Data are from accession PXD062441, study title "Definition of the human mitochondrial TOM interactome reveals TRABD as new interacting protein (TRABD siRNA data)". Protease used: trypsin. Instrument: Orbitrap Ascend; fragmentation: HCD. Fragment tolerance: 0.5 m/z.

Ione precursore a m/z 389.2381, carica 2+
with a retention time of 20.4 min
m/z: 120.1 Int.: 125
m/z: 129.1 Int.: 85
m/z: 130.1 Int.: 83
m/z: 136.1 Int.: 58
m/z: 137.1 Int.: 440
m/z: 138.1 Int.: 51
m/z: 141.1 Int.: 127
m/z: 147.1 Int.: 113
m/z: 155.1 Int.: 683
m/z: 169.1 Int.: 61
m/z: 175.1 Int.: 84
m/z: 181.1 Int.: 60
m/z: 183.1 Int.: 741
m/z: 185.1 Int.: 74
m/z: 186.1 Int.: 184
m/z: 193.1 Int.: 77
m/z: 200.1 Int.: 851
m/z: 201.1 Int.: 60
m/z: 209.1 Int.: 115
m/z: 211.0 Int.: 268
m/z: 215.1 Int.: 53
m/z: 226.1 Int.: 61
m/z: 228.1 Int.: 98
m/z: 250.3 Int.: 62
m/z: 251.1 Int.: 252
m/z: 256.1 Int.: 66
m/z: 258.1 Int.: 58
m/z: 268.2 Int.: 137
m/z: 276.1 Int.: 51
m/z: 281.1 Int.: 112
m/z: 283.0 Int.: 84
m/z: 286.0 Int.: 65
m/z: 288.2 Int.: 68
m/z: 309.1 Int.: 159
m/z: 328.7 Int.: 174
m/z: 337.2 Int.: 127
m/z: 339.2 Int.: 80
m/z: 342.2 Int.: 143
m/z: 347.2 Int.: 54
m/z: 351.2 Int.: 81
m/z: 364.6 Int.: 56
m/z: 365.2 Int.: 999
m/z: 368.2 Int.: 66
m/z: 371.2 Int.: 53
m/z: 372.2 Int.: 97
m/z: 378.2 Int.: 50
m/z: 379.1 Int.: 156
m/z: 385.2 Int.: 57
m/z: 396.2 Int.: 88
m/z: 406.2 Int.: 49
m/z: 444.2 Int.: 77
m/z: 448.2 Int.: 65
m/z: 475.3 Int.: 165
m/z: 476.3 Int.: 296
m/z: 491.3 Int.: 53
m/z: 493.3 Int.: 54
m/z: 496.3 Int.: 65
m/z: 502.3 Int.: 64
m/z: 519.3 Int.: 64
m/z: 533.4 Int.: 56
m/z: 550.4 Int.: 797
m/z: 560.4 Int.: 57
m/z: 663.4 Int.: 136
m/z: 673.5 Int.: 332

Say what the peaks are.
{"y1-H2O": 137.1, "y1": 155.1, "a2": 200.1, "b2-NH3": 211.0, "b2": 228.1, "y2-H2O": 250.3, "y2": 268.2, "y3-H2O": 347.2, "y3": 365.2, "a4": 385.2, "b4-NH3": 396.2, "y4-NH3": 476.3, "y4": 493.3, "y5-NH3": 533.4, "y5": 550.4, "y6": 663.4}

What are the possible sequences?
1) NLGQPIK[+8.0142] (99%)

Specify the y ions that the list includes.
y1, y2, y3, y4, y5 and y6.